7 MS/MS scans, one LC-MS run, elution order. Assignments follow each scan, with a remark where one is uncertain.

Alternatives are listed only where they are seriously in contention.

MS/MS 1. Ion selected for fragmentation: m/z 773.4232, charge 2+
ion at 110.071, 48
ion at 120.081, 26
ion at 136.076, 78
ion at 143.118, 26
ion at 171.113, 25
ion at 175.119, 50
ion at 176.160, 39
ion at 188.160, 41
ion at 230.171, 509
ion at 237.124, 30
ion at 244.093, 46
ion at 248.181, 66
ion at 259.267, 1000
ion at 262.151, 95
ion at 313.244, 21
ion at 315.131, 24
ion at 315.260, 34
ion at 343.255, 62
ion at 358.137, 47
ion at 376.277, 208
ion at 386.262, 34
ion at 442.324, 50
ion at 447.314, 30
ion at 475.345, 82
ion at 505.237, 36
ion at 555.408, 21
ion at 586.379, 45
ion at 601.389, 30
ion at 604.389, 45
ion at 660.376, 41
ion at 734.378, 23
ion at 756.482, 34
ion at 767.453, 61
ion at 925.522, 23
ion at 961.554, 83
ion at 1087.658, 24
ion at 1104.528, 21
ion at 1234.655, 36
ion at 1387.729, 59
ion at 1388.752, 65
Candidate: [TMT6plex]-LVINSLGDQDSR
Estimated confidence: fairly confident
Monoisotopic mass: 1544.8361 Da
Matched intensity: 27%
Bond coverage: 7 of 11
Precursor neutral mass: 1544.832 Da
Stretches of unproven order: N4-S5, L6-D8, Q9-D10
Identified fragments:
ion at 110.071, 48 [?]
ion at 120.081, 26 [?]
ion at 136.076, 78 [?]
ion at 143.118, 26 [?]
ion at 171.113, 25 [?]
ion at 175.119, 50 [y1]
ion at 176.160, 39 [?]
ion at 188.160, 41 [?]
ion at 230.171, 509 [intact tag]
ion at 237.124, 30 [?]
ion at 244.093, 46 [?]
ion at 248.181, 66 [?]
ion at 259.267, 1000 [?]
ion at 262.151, 95 [y2]
ion at 313.244, 21 [?]
ion at 315.131, 24 [?]
ion at 315.260, 34 [a1]
ion at 343.255, 62 [b1]
ion at 358.137, 47 [?]
ion at 376.277, 208 [?]
ion at 386.262, 34 [?]
ion at 442.324, 50 [b2]
ion at 447.314, 30 [?]
ion at 475.345, 82 [?]
ion at 505.237, 36 [y4]
ion at 555.408, 21 [b3]
ion at 586.379, 45 [?]
ion at 601.389, 30 [?]
ion at 604.389, 45 [?]
ion at 660.376, 41 [?]
ion at 734.378, 23 [?]
ion at 756.482, 34 [b5]
ion at 767.453, 61 [?]
ion at 925.522, 23 [?]
ion at 961.554, 83 [?]
ion at 1087.658, 24 [?]
ion at 1104.528, 21 [y10]
ion at 1234.655, 36 [?]
ion at 1387.729, 59 [?]
ion at 1388.752, 65 [?]

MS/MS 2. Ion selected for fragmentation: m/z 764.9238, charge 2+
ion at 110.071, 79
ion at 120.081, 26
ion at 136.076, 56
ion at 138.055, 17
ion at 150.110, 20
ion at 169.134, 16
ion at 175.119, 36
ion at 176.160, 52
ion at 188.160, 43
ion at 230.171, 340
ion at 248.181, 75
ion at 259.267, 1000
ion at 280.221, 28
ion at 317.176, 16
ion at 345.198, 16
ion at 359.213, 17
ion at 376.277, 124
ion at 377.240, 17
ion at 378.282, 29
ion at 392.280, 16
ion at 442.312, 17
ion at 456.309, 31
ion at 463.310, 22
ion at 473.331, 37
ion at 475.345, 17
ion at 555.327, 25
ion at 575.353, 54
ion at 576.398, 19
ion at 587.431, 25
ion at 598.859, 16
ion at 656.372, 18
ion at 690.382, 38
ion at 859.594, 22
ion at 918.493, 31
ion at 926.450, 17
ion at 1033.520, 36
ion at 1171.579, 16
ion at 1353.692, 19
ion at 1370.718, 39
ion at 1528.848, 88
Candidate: [TMT6plex]-FQYEELNK[TMT6plex]
Estimated confidence: fairly confident
Monoisotopic mass: 1527.8339 Da
Matched intensity: 26%
Bond coverage: 3 of 7
Precursor neutral mass: 1527.833 Da
Stretches of unproven order: Q2-E5, L6-N7
Identified fragments:
ion at 110.071, 79 [?]
ion at 120.081, 26 [imm. F]
ion at 136.076, 56 [imm. Y]
ion at 138.055, 17 [?]
ion at 150.110, 20 [?]
ion at 169.134, 16 [?]
ion at 175.119, 36 [?]
ion at 176.160, 52 [?]
ion at 188.160, 43 [?]
ion at 230.171, 340 [intact tag]
ion at 248.181, 75 [?]
ion at 259.267, 1000 [?]
ion at 280.221, 28 [?]
ion at 317.176, 16 [?]
ion at 345.198, 16 [?]
ion at 359.213, 17 [?]
ion at 376.277, 124 [y1]
ion at 377.240, 17 [b1]
ion at 378.282, 29 [?]
ion at 392.280, 16 [?]
ion at 442.312, 17 [?]
ion at 456.309, 31 [?]
ion at 463.310, 22 [?]
ion at 473.331, 37 [?]
ion at 475.345, 17 [?]
ion at 555.327, 25 [?]
ion at 575.353, 54 [?]
ion at 576.398, 19 [?]
ion at 587.431, 25 [?]
ion at 598.859, 16 [?]
ion at 656.372, 18 [?]
ion at 690.382, 38 [?]
ion at 859.594, 22 [?]
ion at 918.493, 31 [?]
ion at 926.450, 17 [b5]
ion at 1033.520, 36 [?]
ion at 1171.579, 16 [?]
ion at 1353.692, 19 [?]
ion at 1370.718, 39 [?]
ion at 1528.848, 88 [precursor]

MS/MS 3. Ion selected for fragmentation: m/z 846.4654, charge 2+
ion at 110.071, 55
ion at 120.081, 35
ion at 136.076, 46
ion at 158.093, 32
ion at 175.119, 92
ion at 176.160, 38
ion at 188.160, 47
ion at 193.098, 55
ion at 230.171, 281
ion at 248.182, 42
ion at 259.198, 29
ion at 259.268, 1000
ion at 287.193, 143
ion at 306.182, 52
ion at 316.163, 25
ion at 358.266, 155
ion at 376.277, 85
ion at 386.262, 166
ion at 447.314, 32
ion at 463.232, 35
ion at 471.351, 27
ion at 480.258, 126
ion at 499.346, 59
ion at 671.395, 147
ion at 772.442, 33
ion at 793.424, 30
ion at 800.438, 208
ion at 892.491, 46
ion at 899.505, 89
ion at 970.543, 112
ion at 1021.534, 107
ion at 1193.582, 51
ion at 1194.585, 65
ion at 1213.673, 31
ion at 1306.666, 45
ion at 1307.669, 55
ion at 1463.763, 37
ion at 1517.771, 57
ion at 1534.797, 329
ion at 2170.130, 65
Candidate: [TMT6plex]-GVIGDEVALEFGTR
Estimated confidence: confident
Monoisotopic mass: 1690.9093 Da
Matched intensity: 53%
Bond coverage: 9 of 13
Precursor neutral mass: 1690.916 Da
Stretches of unproven order: G4-D5, L9-E10, F11-T13
Identified fragments:
ion at 110.071, 55 [?]
ion at 120.081, 35 [imm. F]
ion at 136.076, 46 [?]
ion at 158.093, 32 [y1-NH3]
ion at 175.119, 92 [y1]
ion at 176.160, 38 [?]
ion at 188.160, 47 [?]
ion at 193.098, 55 [?]
ion at 230.171, 281 [intact tag]
ion at 248.182, 42 [?]
ion at 259.198, 29 [a1]
ion at 259.268, 1000 [?]
ion at 287.193, 143 [b1]
ion at 306.182, 52 [?]
ion at 316.163, 25 [y3-NH3]
ion at 358.266, 155 [a2]
ion at 376.277, 85 [?]
ion at 386.262, 166 [b2]
ion at 447.314, 32 [?]
ion at 463.232, 35 [y4-NH3]
ion at 471.351, 27 [a3]
ion at 480.258, 126 [y4]
ion at 499.346, 59 [b3]
ion at 671.395, 147 [b5]
ion at 772.442, 33 [a6]
ion at 793.424, 30 [y7]
ion at 800.438, 208 [b6]
ion at 892.491, 46 [y8]
ion at 899.505, 89 [b7]
ion at 970.543, 112 [b8]
ion at 1021.534, 107 [y9]
ion at 1193.582, 51 [y11]
ion at 1194.585, 65 [y11+i]
ion at 1213.673, 31 [?]
ion at 1306.666, 45 [y12]
ion at 1307.669, 55 [y12+i]
ion at 1463.763, 37 [?]
ion at 1517.771, 57 [?]
ion at 1534.797, 329 [?]
ion at 2170.130, 65 [?]

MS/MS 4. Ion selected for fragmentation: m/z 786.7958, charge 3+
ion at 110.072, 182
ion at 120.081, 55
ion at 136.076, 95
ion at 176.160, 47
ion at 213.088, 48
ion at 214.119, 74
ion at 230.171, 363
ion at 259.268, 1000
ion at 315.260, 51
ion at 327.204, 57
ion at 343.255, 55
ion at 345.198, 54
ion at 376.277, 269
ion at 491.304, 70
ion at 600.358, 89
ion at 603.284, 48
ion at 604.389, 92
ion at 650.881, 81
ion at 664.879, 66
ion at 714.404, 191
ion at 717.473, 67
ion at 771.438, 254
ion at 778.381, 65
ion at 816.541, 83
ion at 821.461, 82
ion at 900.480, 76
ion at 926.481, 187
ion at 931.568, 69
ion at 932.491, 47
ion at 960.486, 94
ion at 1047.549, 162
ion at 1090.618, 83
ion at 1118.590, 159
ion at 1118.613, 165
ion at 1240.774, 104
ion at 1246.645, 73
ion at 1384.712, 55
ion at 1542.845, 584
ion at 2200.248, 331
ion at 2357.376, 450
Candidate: [TMT6plex]-DEETGK[TMT6plex]PLVDVILDK[TMT6plex]
Estimated confidence: confident
Monoisotopic mass: 2357.3662 Da
Matched intensity: 36%
Bond coverage: 10 of 14
Precursor neutral mass: 2357.366 Da
Stretches of unproven order: T4-K6, P7-L8
Identified fragments:
ion at 110.072, 182 [?]
ion at 120.081, 55 [?]
ion at 136.076, 95 [?]
ion at 176.160, 47 [?]
ion at 213.088, 48 [?]
ion at 214.119, 74 [?]
ion at 230.171, 363 [intact tag]
ion at 259.268, 1000 [?]
ion at 315.260, 51 [?]
ion at 327.204, 57 [?]
ion at 343.255, 55 [?]
ion at 345.198, 54 [b1]
ion at 376.277, 269 [y1]
ion at 491.304, 70 [y2]
ion at 600.358, 89 [?]
ion at 603.284, 48 [b3]
ion at 604.389, 92 [y3]
ion at 650.881, 81 [?]
ion at 664.879, 66 [b8^2]
ion at 714.404, 191 [?]
ion at 717.473, 67 [y4]
ion at 771.438, 254 [?]
ion at 778.381, 65 [?]
ion at 816.541, 83 [y5]
ion at 821.461, 82 [b11^2]
ion at 900.480, 76 [?]
ion at 926.481, 187 [?]
ion at 931.568, 69 [y6]
ion at 932.491, 47 [?]
ion at 960.486, 94 [?]
ion at 1047.549, 162 [?]
ion at 1090.618, 83 [a6]
ion at 1118.590, 159 [?]
ion at 1118.613, 165 [b6]
ion at 1240.774, 104 [y9]
ion at 1246.645, 73 [?]
ion at 1384.712, 55 [?]
ion at 1542.845, 584 [b10]
ion at 2200.248, 331 [?]
ion at 2357.376, 450 [?]

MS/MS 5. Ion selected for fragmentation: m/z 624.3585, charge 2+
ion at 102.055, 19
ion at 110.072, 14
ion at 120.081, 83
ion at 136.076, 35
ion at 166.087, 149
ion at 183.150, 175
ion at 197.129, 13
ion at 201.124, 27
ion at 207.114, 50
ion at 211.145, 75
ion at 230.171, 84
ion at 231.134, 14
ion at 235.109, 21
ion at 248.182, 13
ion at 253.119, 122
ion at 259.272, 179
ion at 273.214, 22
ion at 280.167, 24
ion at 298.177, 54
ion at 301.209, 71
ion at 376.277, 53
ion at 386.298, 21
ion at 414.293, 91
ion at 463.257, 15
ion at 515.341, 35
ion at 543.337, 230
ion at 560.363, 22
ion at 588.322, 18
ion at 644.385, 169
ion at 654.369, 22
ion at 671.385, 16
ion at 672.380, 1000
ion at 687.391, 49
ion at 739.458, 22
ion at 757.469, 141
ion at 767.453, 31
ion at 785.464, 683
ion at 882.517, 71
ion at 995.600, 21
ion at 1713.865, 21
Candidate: [TMT6plex]-ALEELPISF
Estimated confidence: tentative
Other contenders: [TMT6plex]-ALEELPLSF, tentative
Precursor neutral mass: 1246.702 Da
Identified fragments for the first candidate:
ion at 102.055, 19 [imm. E]
ion at 110.072, 14 [?]
ion at 120.081, 83 [imm. F]
ion at 136.076, 35 [?]
ion at 166.087, 149 [y1]
ion at 183.150, 175 [LP-CO internal]
ion at 197.129, 13 [?]
ion at 201.124, 27 [IS internal]
ion at 207.114, 50 [?]
ion at 211.145, 75 [LP internal]
ion at 230.171, 84 [intact tag]
ion at 231.134, 14 [?]
ion at 235.109, 21 [y2-H2O]
ion at 248.182, 13 [?]
ion at 253.119, 122 [y2]
ion at 259.272, 179 [?]
ion at 273.214, 22 [a1]
ion at 280.167, 24 [PIS-H2O internal]
ion at 298.177, 54 [PIS internal]
ion at 301.209, 71 [b1]
ion at 376.277, 53 [?]
ion at 386.298, 21 [a2]
ion at 414.293, 91 [b2]
ion at 463.257, 15 [y4]
ion at 515.341, 35 [a3]
ion at 543.337, 230 [b3]
ion at 560.363, 22 [?]
ion at 588.322, 18 [?]
ion at 644.385, 169 [a4]
ion at 654.369, 22 [b4-H2O]
ion at 671.385, 16 [?]
ion at 672.380, 1000 [b4]
ion at 687.391, 49 [?]
ion at 739.458, 22 [?]
ion at 757.469, 141 [a5]
ion at 767.453, 31 [b5-H2O]
ion at 785.464, 683 [b5]
ion at 882.517, 71 [b6]
ion at 995.600, 21 [b7]
ion at 1713.865, 21 [?]

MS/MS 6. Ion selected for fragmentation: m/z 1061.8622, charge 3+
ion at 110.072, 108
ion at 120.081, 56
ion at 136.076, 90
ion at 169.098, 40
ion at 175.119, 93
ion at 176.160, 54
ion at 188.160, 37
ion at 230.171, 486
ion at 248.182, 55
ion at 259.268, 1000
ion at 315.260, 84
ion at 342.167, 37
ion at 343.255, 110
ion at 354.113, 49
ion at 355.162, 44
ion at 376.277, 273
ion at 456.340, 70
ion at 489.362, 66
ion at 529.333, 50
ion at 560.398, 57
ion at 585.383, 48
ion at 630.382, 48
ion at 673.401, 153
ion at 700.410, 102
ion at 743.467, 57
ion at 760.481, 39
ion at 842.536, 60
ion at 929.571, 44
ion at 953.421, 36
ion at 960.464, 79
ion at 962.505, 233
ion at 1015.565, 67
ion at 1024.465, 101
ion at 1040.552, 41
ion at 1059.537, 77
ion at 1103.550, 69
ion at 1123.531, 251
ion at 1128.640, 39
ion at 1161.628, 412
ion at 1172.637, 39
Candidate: [TMT6plex]-GEFM[Oxidation]NEAVPAGEGAMAAILGM[Oxidation]DAEALK[TMT6plex]
Estimated confidence: leaning
Other contenders: [TMT6plex]-GEFM[Oxidation]NEAVPAGEGAM[Oxidation]AAILGMDAEALK[TMT6plex], doubtful
Precursor neutral mass: 3182.565 Da
Identified fragments for the first candidate:
ion at 110.072, 108 [?]
ion at 120.081, 56 [imm. F]
ion at 136.076, 90 [?]
ion at 169.098, 40 [?]
ion at 175.119, 93 [?]
ion at 176.160, 54 [?]
ion at 188.160, 37 [?]
ion at 230.171, 486 [intact tag]
ion at 248.182, 55 [?]
ion at 259.268, 1000 [?]
ion at 315.260, 84 [?]
ion at 342.167, 37 [?]
ion at 343.255, 110 [?]
ion at 354.113, 49 [?]
ion at 355.162, 44 [?]
ion at 376.277, 273 [y1]
ion at 456.340, 70 [?]
ion at 489.362, 66 [y2]
ion at 529.333, 50 [?]
ion at 560.398, 57 [y3]
ion at 585.383, 48 [?]
ion at 630.382, 48 [?]
ion at 673.401, 153 [?]
ion at 700.410, 102 [?]
ion at 743.467, 57 [?]
ion at 760.481, 39 [y5]
ion at 842.536, 60 [?]
ion at 929.571, 44 [?]
ion at 953.421, 36 [b6]
ion at 960.464, 79 [b7-CH4SO]
ion at 962.505, 233 [?]
ion at 1015.565, 67 [y8-CH4SO]
ion at 1024.465, 101 [b7]
ion at 1040.552, 41 [?]
ion at 1059.537, 77 [b8-CH4SO]
ion at 1103.550, 69 [?]
ion at 1123.531, 251 [b8]
ion at 1128.640, 39 [?]
ion at 1161.628, 412 [?]
ion at 1172.637, 39 [?]

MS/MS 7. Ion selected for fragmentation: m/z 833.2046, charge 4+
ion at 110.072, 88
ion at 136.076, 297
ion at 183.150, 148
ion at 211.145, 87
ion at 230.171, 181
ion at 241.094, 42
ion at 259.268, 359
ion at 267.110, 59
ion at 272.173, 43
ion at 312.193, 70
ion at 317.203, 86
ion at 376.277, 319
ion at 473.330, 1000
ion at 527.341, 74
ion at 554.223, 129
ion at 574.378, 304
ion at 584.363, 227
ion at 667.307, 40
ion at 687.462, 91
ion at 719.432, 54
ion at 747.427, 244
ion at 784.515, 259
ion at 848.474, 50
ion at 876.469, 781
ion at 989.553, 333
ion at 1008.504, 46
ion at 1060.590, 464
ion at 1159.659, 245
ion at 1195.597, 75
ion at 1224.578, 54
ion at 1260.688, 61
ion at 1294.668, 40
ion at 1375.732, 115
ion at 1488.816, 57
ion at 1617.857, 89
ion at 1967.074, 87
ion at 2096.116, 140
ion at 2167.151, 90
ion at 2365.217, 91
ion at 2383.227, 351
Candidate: [TMT6plex]-SPLGYELAVTDIEVIHEATDYPITPK[TMT6plex]
Estimated confidence: confident
Monoisotopic mass: 3328.7848 Da
Matched intensity: 88%
Bond coverage: 20 of 25
Precursor neutral mass: 3328.789 Da
Stretches of unproven order: P2-L3, T10-D11, V14-H16, T19-D20
Identified fragments:
ion at 110.072, 88 [imm. H]
ion at 136.076, 297 [imm. Y]
ion at 183.150, 148 [PL-CO internal]
ion at 211.145, 87 [PL internal]
ion at 230.171, 181 [intact tag]
ion at 241.094, 42 [?]
ion at 259.268, 359 [?]
ion at 267.110, 59 [HE internal]
ion at 272.173, 43 [?]
ion at 312.193, 70 [PIT internal]
ion at 317.203, 86 [b1]
ion at 376.277, 319 [y1]
ion at 473.330, 1000 [y2]
ion at 527.341, 74 [b3]
ion at 554.223, 129 [?]
ion at 574.378, 304 [y3]
ion at 584.363, 227 [b4]
ion at 667.307, 40 [?]
ion at 687.462, 91 [y4]
ion at 719.432, 54 [a5]
ion at 747.427, 244 [b5]
ion at 784.515, 259 [y5]
ion at 848.474, 50 [a6]
ion at 876.469, 781 [b6]
ion at 989.553, 333 [b7]
ion at 1008.504, 46 [?]
ion at 1060.590, 464 [b8]
ion at 1159.659, 245 [b9]
ion at 1195.597, 75 [?]
ion at 1224.578, 54 [?]
ion at 1260.688, 61 [?]
ion at 1294.668, 40 [?]
ion at 1375.732, 115 [b11]
ion at 1488.816, 57 [b12]
ion at 1617.857, 89 [b13]
ion at 1967.074, 87 [b16]
ion at 2096.116, 140 [b17]
ion at 2167.151, 90 [b18]
ion at 2365.217, 91 [b20-H2O]
ion at 2383.227, 351 [b20]

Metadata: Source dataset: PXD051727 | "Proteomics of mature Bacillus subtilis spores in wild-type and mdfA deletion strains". Derived from Bacillus subtilis PY79. Conditions of this sample: strain: PY79; material: mature spores; extract: high pH reversed-phase peptide fraction; fraction: 3. Protease for the digest: trypsin. The mass spectrometer used for acquisition was Orbitrap Fusion.